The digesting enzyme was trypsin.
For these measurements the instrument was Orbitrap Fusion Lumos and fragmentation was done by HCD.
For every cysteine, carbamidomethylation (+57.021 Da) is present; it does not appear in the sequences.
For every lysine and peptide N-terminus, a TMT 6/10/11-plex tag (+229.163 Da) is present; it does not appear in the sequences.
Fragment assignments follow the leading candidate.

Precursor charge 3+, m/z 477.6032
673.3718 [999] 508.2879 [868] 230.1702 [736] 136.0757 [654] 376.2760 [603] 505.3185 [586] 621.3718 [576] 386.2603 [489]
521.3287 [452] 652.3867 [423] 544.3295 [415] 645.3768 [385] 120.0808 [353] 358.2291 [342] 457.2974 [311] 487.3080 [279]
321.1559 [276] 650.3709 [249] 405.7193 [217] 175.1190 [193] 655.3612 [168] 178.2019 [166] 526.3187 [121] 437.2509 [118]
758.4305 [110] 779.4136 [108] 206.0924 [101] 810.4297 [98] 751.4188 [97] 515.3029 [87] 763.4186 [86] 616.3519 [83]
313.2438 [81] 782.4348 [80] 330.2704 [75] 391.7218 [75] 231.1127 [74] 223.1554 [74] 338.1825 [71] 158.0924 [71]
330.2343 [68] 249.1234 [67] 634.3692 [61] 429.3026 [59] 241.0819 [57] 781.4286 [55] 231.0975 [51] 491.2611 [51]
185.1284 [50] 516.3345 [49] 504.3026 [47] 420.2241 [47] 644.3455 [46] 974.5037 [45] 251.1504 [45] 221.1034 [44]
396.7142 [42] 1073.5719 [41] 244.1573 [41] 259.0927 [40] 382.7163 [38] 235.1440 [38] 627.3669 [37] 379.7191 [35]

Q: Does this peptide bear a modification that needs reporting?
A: No modifications to list.

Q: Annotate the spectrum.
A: {"y1": 175.1190, "y2": 338.1825, "y3": 437.2509, "y4": 508.2879, "y5": 621.3718, "y6": 758.4305, "y6^2+": 379.7191, "y8": 974.5037, "y9": 1073.5719, "b1": 358.2291, "b2": 457.2974, "b3": 544.3295, "b4": 673.3718, "b5": 810.4297, "b5^2+": 405.7193, "y1-NH3": 158.0924, "y2-NH3": 321.1559, "y3-NH3": 420.2241, "y4-NH3": 491.2611, "b3-H2O": 526.3187, "b4-H2O": 655.3612, "b5-H2O^2+": 396.7142, "a1": 330.2343, "a2": 429.3026, "a3": 516.3345, "a4": 645.3768, "a5": 782.4348, "internal IA": 185.1284, "internal HI-CO": 223.1554, "internal HI": 251.1504, "immonium Y": 136.0757, "whole tag": 230.1702}

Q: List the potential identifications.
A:
- QVSEHIAVYR | 99%

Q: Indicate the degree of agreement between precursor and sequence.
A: Expected m/z 477.6033; deviation -0.2 ppm.

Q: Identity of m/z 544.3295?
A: m/z 544.3295, ion b3, the first 3 residues (QVS), charge 1+.

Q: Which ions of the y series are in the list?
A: y1, y2, y3, y4, y5, y6, y8 and y9.

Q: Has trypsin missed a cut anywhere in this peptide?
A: Count: 0.